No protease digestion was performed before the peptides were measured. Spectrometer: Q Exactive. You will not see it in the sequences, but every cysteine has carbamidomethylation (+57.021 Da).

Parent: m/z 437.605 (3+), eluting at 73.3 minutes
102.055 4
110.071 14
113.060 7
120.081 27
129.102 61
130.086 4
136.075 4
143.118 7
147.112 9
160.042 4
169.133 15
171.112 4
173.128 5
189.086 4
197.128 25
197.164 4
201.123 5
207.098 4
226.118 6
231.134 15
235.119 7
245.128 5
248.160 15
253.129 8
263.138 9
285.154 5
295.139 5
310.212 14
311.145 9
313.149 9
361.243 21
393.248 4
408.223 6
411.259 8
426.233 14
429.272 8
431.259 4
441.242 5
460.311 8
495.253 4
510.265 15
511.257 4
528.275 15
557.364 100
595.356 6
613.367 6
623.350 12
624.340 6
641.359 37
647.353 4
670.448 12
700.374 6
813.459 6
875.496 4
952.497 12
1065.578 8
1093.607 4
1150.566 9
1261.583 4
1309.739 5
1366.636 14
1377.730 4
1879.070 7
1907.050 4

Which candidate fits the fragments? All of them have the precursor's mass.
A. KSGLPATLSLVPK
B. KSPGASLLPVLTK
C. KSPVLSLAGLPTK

Answer: B (KSPGASLLPVLTK). Matched b and y fragment ions: 1 for A, 9 for B and 2 for C.

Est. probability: 99%
Explained peaks: y1-18 = 129.102, y1-17 = 130.086, y1 = 147.112, int(PGA) = 226.118, y2-17 = 231.134, y2 = 248.160, int(LPV) = 310.212, int(SPGA) = 313.149, y3 = 361.243, int(SLLP) = 411.259, int(PGASL) = 426.233, b5 = 441.242, y4 = 460.311, b6-18 = 510.265, b6 = 528.275, y5 = 557.364, a7 = 613.367, b7-18 = 623.350, b7 = 641.359, y6 = 670.448